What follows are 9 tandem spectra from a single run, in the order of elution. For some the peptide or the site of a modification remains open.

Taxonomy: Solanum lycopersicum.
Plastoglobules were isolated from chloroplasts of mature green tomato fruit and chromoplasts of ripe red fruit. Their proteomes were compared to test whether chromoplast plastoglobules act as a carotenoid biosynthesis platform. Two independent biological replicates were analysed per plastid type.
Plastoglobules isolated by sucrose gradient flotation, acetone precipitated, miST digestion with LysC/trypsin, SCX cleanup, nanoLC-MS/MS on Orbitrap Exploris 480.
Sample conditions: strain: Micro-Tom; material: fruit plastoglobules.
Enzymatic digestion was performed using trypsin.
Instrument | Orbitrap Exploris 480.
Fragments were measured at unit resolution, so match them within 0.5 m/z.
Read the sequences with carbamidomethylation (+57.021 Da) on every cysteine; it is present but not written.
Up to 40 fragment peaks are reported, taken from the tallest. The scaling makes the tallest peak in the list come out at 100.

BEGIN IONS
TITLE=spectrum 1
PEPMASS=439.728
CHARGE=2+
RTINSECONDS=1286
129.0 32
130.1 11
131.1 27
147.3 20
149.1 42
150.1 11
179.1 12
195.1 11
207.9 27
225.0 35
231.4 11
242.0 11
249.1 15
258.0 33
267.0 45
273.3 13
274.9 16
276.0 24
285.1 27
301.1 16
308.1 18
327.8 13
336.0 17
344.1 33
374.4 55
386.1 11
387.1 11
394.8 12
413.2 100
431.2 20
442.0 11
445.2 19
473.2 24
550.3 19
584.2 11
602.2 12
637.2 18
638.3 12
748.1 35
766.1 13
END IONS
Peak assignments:
y3	413.2
y1-H2O	129.0
y2 or y4^2+	276.0
y1	147.3
y4	550.3
y5	637.2
a3	301.1
b2	242.0
Matches:
* LQSHHEK | probable
Precursor neutral mass: 877.441 Da

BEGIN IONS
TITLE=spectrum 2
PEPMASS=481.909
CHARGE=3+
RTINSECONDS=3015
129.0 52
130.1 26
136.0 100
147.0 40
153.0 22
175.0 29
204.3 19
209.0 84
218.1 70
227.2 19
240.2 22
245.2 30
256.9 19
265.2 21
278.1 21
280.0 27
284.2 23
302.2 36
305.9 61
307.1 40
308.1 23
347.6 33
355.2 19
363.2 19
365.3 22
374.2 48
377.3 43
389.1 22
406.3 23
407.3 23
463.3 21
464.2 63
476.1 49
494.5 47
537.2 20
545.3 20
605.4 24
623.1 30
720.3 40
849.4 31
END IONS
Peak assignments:
immonium Y	136.0
y2	218.1
y1-H2O	129.0
y4	494.5
y1	147.0
y11^2+ or y5	623.1
b4	407.3
b4-H2O	389.1
b4^2+	204.3
Matches:
* TPAHAVDEEYIAK | probable
Precursor neutral mass: 1442.705 Da

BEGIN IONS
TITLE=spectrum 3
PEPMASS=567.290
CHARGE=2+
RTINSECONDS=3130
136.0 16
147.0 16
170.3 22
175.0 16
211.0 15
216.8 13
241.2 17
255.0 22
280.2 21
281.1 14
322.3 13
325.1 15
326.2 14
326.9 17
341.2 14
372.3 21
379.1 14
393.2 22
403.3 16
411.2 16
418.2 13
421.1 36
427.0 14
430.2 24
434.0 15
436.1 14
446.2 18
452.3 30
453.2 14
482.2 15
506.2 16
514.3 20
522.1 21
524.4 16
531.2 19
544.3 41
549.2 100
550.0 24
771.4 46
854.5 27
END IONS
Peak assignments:
y7	771.4
y5	544.3
y4	430.2
y1	175.0
y3-H2O	341.2
Matches:
* NTM[+15.9949]NINALAR | probable
Precursor neutral mass: 1132.565 Da

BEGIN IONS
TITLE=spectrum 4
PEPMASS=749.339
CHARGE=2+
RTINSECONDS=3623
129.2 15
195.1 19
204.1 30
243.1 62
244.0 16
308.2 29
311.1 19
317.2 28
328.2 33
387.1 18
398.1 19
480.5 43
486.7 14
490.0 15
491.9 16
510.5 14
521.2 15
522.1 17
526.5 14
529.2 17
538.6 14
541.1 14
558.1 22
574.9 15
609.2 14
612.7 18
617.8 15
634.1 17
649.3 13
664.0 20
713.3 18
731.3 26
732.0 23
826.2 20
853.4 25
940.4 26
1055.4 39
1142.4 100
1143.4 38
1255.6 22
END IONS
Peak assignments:
y10	1142.4
b3	243.1
y4	480.5
y9	1055.4
y10 isotope	1143.4
a4	328.2
y2	204.1
y3	317.2
y8	940.4
y7	853.4
y11	1255.6
b6	558.1
b2 or y1-H2O	129.2
b6-NH3	541.1
y5	609.2
Matches:
* AGNLSDSDEEYLGK | confident
Precursor neutral mass: 1496.663 Da

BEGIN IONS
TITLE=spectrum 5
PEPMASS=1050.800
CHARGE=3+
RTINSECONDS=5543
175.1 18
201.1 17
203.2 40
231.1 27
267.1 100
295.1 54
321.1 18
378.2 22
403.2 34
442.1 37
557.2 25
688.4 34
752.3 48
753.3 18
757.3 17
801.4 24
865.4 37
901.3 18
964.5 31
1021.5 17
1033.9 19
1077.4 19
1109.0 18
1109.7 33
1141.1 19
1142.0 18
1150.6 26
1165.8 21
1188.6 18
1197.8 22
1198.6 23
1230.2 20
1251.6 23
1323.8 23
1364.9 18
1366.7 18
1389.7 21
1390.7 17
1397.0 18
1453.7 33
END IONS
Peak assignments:
b7-H2O or y14-H2O^2+	752.3
b8^2+	442.1
b8-H2O	865.4
b22^2+	1150.6
b11	1197.8
y20^2+ or b21-H2O^2+	1077.4
Matches:
* DGFYSSLLNEASSEEQDNAGGKQDSNM[+15.9949]IK | unlikely
Precursor neutral mass: 3149.378 Da

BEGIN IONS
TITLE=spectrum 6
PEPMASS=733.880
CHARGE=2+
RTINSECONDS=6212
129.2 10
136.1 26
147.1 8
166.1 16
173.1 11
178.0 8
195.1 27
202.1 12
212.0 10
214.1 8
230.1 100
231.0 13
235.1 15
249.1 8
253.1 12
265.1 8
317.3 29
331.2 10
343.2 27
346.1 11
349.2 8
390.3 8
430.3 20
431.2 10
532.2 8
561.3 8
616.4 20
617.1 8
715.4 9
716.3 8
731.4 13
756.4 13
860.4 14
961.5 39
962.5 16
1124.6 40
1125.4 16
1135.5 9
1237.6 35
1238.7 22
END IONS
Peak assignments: no ion series assigned
Matches: unassigned
Precursor neutral mass: 1465.745 Da

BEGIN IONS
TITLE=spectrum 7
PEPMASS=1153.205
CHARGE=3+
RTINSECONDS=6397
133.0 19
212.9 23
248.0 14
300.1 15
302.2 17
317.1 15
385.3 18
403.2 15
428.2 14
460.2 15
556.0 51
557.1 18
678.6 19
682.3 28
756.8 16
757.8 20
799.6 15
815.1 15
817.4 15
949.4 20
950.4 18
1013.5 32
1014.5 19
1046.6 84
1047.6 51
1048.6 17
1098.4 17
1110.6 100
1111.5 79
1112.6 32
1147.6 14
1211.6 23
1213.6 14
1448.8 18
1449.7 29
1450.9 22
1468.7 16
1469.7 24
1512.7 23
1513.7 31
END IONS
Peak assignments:
y10	1110.6
y10 isotope	1111.5
y10^2+	556.0
y9	1013.5
y11	1211.6
y14	1512.7
y9 isotope	1014.5
y14^2+	756.8
b3-H2O	300.1
b4-H2O	460.2
precursor-H2O^3+	1147.6
Matches:
* ETSCPASGDFVISHSQELPGFTPPGSYTLTM[+15.9949]K | possible
Precursor neutral mass: 3456.593 Da

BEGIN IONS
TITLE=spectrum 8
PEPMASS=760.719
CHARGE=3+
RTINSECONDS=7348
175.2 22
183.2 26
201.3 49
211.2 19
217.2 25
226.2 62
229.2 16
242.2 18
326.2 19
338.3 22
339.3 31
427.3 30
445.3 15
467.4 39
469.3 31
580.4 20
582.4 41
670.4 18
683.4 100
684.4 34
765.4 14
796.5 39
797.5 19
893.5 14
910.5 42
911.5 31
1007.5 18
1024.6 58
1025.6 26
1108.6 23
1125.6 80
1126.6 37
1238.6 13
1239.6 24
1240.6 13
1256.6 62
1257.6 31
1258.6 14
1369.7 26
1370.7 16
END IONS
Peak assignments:
y5	683.4
y9	1125.6
y10 or b11	1256.6
y8 or b9	1024.6
a2	201.3
y7	910.5
y4	582.4
y6	796.5
y9 isotope	1126.6
y5 isotope	684.4
y3	469.3
b4-H2O	427.3
y11	1369.7
y10-NH3 or b11-NH3	1239.6
y9-NH3	1108.6
y2	338.3
y1	175.2
b2-H2O	211.2
b3-H2O	326.2
y6 isotope	797.5
y8-NH3 or b9-NH3	1007.5
b6	670.4
b2	229.2
b4	445.3
b7-H2O	765.4
b8-H2O or y7-NH3	893.5
b11-H2O or y10-H2O	1238.6
Matches:
* EVDTPQLQIMTNNLTLMYR | confident
Precursor neutral mass: 2279.135 Da

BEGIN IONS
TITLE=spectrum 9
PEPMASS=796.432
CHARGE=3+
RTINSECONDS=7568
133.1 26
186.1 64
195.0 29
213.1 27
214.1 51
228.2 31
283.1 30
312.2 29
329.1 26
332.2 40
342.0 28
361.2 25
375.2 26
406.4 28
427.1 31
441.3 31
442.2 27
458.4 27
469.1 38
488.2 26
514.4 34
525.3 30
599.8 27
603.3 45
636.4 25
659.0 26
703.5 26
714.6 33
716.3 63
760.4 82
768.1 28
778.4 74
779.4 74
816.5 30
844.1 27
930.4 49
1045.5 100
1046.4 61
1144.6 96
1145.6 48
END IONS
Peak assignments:
y10	1045.5
y11 or b11	1144.6
y7	760.4
a2	186.1
y10 isotope	1046.4
b2	214.1
y9	930.4
y3	332.2
b7	816.5
Matches:
* NVLDFINIGASVVDGISDLLGQK | probable
Precursor neutral mass: 2386.274 Da